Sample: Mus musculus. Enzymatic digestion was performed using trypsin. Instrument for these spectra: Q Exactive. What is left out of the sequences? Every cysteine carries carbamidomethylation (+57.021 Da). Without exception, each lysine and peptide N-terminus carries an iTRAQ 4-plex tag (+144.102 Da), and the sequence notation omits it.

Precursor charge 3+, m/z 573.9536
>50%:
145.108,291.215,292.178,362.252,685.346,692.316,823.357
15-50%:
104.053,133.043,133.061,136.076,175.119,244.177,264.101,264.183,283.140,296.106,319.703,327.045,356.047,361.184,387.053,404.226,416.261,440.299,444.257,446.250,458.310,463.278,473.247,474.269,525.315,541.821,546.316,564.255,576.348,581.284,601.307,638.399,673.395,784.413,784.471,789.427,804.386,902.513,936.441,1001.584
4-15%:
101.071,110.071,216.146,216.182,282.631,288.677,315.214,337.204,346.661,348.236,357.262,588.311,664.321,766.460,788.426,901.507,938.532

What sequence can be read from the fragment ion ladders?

From precursor m/z 573.9536 and charge 3+, the neutral mass comes to 1718.839 Da.

y ladder (C-terminus first), start = water + proton (19.018):
y1 291.215: +272.197 = K(+144.10)
y2 362.252: +71.037 = A
y3 525.315: +163.063 = Y
y4 685.346: +160.031 = C(+57.02)
y5 784.413: +99.067 = V
From: last y ion; to: whole peptide (MH+); difference: 935.43 = a gap, left open

b ions: N-terminus first, starting mass one proton (1.007):
b(n) 404.226: +403.219 = possibly C(+57.02) + V, or M + Q, after taking off the terminal +144.10
b(n) 564.255: +160.029 = C(+57.02)
b(n) 692.316: +128.061 = Q
b(n) 823.357: +131.041 = M
b(n) 936.441: +113.084 = L/I

These singly charged ions give only part of the sequence: (403.219 Da)CQMLVCYAK. Mass does not tell L from I, so L stands for either.

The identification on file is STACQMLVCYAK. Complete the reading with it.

- [iTRAQ4plex]-STA: calculated 403.219, observed 403.219
Peptide mass: 1718.840 Da (calculated).

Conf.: 99%
Assigned peaks: imm. Q 101.071 | imm. M 104.053 | imm. C(cam) 133.043 | imm. Y 136.076 | cleaved tag 145.108 | y(1) 291.215 | y(2) 362.252 | b(3) 404.226 | y(3) 525.315 | b(4) 564.255 | a(5) 664.321 | y(4) 685.346 | b(5) 692.316 | y(5) 784.413 | b(6) 823.357 | b(7) 936.441